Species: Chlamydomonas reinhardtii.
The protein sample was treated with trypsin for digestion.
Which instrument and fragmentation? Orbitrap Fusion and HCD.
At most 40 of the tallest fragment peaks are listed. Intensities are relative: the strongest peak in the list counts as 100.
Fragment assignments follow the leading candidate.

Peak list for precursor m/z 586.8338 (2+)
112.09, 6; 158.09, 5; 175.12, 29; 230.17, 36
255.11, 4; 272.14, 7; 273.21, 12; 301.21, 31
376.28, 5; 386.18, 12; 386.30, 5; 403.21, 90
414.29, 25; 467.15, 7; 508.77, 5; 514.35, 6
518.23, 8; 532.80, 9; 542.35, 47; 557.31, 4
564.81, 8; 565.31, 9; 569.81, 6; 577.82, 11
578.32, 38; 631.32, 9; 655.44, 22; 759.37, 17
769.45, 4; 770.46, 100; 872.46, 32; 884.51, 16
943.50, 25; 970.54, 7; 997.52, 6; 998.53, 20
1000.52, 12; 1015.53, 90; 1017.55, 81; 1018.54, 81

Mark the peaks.
112.09 imm(R-NH3), 158.09 y1-NH3, 175.12 y1, 230.17 whole tag, 272.14 y2-NH3, 273.21 a1, 301.21 b1, 386.18 y3-NH3, 386.30 a2, 403.21 y3, 414.29 b2, 514.35 a3, 518.23 y4, 542.35 b3, 577.82 p-H2O 2+, 578.32 p-NH3 2+, 631.32 y5, 655.44 b4, 759.37 y6, 770.46 b5, 872.46 y7, 884.51 b6

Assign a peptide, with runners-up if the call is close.
(tmt)-ALQLDNNR, probability 99%